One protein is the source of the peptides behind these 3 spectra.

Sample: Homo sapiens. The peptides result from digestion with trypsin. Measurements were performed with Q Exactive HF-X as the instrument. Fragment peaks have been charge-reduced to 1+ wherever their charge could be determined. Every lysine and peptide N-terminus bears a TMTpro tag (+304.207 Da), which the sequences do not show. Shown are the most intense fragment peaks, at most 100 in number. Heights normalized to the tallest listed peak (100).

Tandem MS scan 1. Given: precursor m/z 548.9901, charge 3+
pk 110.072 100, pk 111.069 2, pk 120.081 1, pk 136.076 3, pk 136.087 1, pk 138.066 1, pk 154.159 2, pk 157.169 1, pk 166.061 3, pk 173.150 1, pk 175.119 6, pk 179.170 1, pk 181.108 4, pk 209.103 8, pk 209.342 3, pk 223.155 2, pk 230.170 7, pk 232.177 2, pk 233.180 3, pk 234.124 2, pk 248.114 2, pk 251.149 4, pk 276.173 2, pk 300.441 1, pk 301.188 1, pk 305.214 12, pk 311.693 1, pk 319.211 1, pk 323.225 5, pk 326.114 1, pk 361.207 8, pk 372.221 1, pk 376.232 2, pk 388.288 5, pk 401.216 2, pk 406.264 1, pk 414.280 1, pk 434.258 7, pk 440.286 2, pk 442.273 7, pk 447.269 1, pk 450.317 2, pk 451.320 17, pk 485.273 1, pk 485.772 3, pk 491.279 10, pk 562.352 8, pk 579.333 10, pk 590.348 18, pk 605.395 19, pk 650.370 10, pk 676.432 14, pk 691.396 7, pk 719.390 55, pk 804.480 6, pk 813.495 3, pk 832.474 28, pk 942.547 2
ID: EGVELHAGPK
Estimated confidence: 0.99
Competing matches: none
Peak annotations: imm(H) = 110.072; b(4) = 719.390; b(5) = 832.474; y(3) = 605.395; b(3) = 590.348; y(1) = 451.320; y(4) = 676.432; whole tag = 305.214; b(2) = 491.279; a(3) = 562.352; int HA = 209.103; b(1) = 434.258; a(4) = 691.396; a(5) = 804.480; int HA-CO = 181.108; int LH = 251.149; y(5) = 813.495; int LH-CO = 223.155; a(1) = 406.264; b(6) 2+ = 485.273

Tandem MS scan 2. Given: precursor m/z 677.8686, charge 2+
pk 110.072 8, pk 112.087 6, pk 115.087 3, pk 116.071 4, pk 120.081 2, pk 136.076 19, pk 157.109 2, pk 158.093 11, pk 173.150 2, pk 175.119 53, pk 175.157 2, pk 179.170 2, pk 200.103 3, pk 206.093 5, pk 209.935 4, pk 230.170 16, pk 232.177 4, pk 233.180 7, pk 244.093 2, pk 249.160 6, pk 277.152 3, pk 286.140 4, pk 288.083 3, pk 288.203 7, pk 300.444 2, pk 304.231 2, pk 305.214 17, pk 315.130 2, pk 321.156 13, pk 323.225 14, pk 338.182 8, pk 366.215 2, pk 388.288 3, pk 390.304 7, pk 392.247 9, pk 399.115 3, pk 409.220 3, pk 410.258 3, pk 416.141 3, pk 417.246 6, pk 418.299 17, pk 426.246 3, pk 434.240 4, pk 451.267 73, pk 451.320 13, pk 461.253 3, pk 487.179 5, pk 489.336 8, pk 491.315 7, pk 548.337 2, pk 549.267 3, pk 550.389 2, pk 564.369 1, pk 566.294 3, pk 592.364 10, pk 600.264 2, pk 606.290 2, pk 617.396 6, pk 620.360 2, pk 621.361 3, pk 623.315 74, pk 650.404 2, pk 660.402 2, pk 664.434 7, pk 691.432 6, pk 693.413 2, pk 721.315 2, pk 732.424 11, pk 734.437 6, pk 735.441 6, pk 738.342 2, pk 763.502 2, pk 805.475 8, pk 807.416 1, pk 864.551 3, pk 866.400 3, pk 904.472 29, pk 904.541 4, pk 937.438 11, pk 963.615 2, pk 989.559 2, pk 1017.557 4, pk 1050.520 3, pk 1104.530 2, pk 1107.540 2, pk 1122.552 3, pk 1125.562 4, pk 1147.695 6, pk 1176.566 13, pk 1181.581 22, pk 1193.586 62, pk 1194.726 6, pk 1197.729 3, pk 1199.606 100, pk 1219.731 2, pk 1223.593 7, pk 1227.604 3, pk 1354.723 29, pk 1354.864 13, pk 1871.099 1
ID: LAQDGDLYR
Estimated confidence: 0.99
Competing matches: none
Peak annotations: y(5) = 623.315; y(3) = 451.267; y(1) = 175.119; b(6) = 904.472; p = 1354.723; imm(Y) = 136.076; whole tag = 305.214; b(1) = 418.299; y(2)-NH3 = 321.156; b(4) = 732.424; y(1)-NH3 = 158.093; y(8) = 937.438; b(2) = 489.336; y(2) = 338.182; a(1) = 390.304; imm(R-NH3) = 112.087; b(3) = 617.396; y(3)-NH3 = 434.240; b(7) = 1017.557; int GDL = 286.140; y(7) = 866.400; int DGD = 288.083; int QDGD = 416.141; y(4) = 566.294; y(4)-NH3 = 549.267; y(6) = 738.342; y(1)-H2O = 157.109; a(7) = 989.559; y(6)-NH3 = 721.315; y(5)-NH3 = 606.290; int AQD = 315.130

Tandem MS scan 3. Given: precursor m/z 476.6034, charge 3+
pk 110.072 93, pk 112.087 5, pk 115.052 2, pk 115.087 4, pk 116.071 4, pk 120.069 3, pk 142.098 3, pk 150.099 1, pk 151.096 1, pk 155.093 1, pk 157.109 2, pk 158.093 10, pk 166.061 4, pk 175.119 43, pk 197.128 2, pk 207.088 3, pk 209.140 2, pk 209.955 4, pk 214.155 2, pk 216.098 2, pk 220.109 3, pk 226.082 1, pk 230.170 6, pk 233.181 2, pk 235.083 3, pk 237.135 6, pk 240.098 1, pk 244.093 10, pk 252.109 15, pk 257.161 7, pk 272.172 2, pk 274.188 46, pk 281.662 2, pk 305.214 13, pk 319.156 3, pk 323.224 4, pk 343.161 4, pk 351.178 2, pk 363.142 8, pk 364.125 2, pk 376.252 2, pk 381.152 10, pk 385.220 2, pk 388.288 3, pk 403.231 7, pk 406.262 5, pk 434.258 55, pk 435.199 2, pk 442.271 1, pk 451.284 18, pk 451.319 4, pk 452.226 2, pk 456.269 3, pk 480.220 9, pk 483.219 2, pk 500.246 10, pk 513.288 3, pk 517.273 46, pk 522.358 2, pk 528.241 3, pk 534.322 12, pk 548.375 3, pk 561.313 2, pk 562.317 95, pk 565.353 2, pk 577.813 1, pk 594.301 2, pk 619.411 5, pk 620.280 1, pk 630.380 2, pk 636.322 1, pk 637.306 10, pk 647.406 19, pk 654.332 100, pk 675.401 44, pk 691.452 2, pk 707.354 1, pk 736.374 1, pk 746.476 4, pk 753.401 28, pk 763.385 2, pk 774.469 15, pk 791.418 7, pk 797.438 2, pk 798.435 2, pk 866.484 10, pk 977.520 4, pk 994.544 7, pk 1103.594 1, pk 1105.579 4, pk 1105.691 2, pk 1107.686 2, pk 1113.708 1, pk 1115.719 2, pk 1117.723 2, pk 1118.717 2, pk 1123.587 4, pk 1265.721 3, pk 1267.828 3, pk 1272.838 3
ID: EQLVHNEVR
Estimated confidence: 0.99
Competing matches: none
Peak annotations: y(5) = 654.332; b(2) = 562.317; imm(H) = 110.072; b(1) = 434.258; y(4) = 517.273; y(2) = 274.188; b(3) = 675.401; y(1) = 175.119; y(6) = 753.401; a(3) = 647.406; b(4) = 774.469; int HN = 252.109; whole tag = 305.214; a(2) = 534.322; y(1)-NH3 = 158.093; y(4)-NH3 = 500.246; y(7) = 866.484; int NE = 244.093; y(5)-NH3 = 637.306; int HNE = 381.152; int VHNE = 480.220; int HNE-H2O = 363.142; y(8) = 994.544; y(2)-NH3 = 257.161; y(3) = 403.231; int VH = 237.135; a(1) = 406.262; imm(R-NH3) = 112.087; int NEV = 343.161; y(8)-NH3 = 977.520; a(4) = 746.476; y(5)-NH3 2+ = 319.156; b(5) 2+ = 456.269; b(6) 2+ = 513.288; int NE-CO = 216.098; y(3)-H2O = 385.220; int VH-CO = 209.140; int VHN = 351.178; y(1)-H2O = 157.109; y(6)-NH3 = 736.374; int NE-H2O = 226.082; b(7) 2+ = 577.813; y(5)-H2O = 636.322

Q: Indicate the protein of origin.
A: Obscurin (OBSCN, Q5VST9).